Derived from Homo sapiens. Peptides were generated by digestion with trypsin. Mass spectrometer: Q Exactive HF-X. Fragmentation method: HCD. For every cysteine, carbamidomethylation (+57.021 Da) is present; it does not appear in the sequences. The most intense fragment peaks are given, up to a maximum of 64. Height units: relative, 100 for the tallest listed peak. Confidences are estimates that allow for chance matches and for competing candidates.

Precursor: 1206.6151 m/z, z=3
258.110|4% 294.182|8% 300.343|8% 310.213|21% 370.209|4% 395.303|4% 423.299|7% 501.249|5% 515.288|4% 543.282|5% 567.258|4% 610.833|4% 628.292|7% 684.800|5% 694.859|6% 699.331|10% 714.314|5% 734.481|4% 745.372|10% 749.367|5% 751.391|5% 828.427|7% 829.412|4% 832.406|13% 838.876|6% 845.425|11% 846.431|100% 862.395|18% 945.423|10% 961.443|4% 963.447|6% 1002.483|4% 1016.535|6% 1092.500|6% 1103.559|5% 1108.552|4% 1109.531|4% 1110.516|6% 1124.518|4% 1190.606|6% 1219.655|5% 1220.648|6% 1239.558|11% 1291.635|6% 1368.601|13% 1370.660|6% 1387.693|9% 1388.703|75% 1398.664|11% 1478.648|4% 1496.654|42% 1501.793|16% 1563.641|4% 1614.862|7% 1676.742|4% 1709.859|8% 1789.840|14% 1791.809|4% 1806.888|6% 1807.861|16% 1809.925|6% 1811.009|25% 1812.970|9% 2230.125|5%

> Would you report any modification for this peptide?
Yes, it is modified: a heavy SILAC label on R1, phosphorylation on S3 and a SILAC label on K32.

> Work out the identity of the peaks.
EQ internal (258.110), LPV internal (310.213), LPVL internal (423.299), y10-H2O++ (543.282), PPGWE internal (567.258), b5 (628.292), b11++ (684.800), y13++ (694.859), b6 (699.331), y6 (749.367), y14++ (751.391), y7-H2O (828.427), y7-NH3 (829.412), b14-H2O++ (838.876), y7 (846.431), b7 (862.395), b8-H2O (945.423), b8 (963.447), b17++ (1002.483), y9 (1016.535), b9-H2O (1092.500), y10 (1103.559), b9 (1110.516), y11 (1190.606), b10 (1239.558), y12 (1291.635), b11 (1368.601), y13 (1388.703), b12-H3PO4 (1398.664), b12-H2O (1478.648), b12 (1496.654), y14 (1501.793), y15 (1614.862), b14-H2O (1676.742), b15-H3PO4 (1709.859), b15-H2O (1789.840), b16-H3PO4 (1806.888), b15 (1807.861), y17 (1811.009), b19 (2230.125)

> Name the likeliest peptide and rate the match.
R[+6.0201]GS[+79.9663]LQAYTFEEQPTLPVLLPTSSGLPPGWEEK[+4.0251]
Certainty: probable, 90%
Close rivals: R[+6.0201]GSLQAY[+79.9663]TFEEQPTLPVLLPTSSGLPPGWEEK[+4.0251] (outside chance, 5%)